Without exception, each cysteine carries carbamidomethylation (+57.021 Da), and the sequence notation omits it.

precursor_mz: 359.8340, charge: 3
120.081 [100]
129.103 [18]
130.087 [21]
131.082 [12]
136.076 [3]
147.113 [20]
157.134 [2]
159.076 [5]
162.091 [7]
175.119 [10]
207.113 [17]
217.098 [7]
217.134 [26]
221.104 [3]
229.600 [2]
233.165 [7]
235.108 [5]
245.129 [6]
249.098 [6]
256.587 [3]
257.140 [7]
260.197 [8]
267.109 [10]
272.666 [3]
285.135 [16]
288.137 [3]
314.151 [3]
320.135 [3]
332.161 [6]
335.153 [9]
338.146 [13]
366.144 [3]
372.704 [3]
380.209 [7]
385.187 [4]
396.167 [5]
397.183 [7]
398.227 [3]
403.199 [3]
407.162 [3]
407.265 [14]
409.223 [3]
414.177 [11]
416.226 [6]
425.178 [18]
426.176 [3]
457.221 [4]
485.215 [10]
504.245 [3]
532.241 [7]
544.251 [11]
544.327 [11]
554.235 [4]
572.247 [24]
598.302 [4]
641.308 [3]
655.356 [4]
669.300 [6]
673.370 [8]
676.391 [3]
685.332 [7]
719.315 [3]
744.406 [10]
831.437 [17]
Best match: unassigned

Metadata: Species of origin: Moorella thermoacetica ATCC 39073. The sample: strain: ATCC 39073. Protease used: trypsin. For these measurements the instrument was Orbitrap Fusion Lumos and fragmentation was done by HCD.